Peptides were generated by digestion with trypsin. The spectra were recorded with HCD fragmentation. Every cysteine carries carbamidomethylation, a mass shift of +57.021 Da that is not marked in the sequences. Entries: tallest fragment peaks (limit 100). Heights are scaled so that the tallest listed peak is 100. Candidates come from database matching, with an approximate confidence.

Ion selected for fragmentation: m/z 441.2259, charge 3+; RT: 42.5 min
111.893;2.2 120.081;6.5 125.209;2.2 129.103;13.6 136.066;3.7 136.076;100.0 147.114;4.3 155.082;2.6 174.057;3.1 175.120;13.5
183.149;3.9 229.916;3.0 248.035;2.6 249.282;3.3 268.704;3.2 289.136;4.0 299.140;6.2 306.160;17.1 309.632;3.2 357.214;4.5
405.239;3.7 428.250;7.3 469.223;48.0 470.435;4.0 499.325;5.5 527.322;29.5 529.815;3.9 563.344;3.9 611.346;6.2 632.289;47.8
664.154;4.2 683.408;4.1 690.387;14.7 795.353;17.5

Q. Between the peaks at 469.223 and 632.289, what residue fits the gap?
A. The gap equals 163.066 and corresponds to tyrosine (Y), which has a residue mass of 163.063.

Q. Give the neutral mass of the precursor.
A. Applying (m/z − 1.00728) × 3 yields 1320.656 Da.

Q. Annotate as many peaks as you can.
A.
136.076  imm Y
175.120  y1
289.136  y2-17
306.160  y2
357.214  b3
428.250  b4
469.223  y3
499.325  a5
527.322  b5
632.289  y4
690.387  b6
795.353  y5

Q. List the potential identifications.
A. KLDAVYYYMR
Est. probability: 99%